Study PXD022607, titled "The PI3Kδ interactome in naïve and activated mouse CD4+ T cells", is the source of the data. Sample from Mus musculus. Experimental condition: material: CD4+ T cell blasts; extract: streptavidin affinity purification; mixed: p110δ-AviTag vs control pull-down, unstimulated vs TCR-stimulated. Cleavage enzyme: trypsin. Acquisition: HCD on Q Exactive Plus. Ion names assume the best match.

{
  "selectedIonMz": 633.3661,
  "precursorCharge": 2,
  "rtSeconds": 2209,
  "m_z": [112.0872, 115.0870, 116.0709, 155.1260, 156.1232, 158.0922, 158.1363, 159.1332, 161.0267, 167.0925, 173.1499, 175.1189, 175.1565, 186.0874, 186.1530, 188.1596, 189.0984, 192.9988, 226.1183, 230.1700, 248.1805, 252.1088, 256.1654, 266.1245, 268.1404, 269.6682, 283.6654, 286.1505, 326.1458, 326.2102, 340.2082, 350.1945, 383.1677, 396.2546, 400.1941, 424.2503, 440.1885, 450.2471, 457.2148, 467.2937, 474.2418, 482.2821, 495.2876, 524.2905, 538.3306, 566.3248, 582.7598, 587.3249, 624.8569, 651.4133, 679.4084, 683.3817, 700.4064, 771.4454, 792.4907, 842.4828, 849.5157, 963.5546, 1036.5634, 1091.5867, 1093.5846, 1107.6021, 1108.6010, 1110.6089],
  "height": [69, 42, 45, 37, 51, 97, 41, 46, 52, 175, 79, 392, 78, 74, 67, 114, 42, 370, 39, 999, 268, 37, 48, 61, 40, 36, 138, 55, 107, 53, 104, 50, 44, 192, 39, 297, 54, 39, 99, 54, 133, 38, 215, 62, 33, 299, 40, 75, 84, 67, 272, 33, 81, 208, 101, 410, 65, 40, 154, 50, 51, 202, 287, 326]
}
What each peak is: 175.12 (y1 +R), 474.24 (y5), 587.32 (y6 +L), 700.41 (y7 +L), 771.45 (y8 +A), 842.48 (y9 +A), 424.25 (b1 +(+229.16)-H(+57.02)), 495.29 (b2 +A), 566.32 (b3 +A), 679.41 (b4 +L), 792.49 (b5 +L), 849.52 (b6 +G), 963.55 (b8 +GG), 482.28 (b8²⁺), 158.09 (y1-NH3), 286.15 (y2-NH3), 400.19 (y4-NH3), 457.21 (y5-NH3), 683.38 (y7-NH3), 396.25 (a1), 467.29 (a2), 538.33 (a3), 651.41 (a4), 624.86 (p-NH3²⁺), 186.09 (internal-GQ), 256.17 (internal-AAL), 112.09 (imm. R-NH3), 230.17 (whole tag)
Assignment: (+229.16)-H(+57.02)AALLGGGQR
Assignment confidence: probable
Modifications: a TMT 6/10/11-plex tag on the N-terminus and carbamidomethylation on H1
Molecular formula: C51[13C]4H93N18[15N]O15
Monoisotopic mass: 1264.7203 Da
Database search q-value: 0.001
Source protein: Propionyl-CoA carboxylase beta chain, mitochondrial (Pccb, Q99MN9)
Position in protein: 46-55
Measured neutral mass: 1264.718 Da
Order not shown by the fragments: none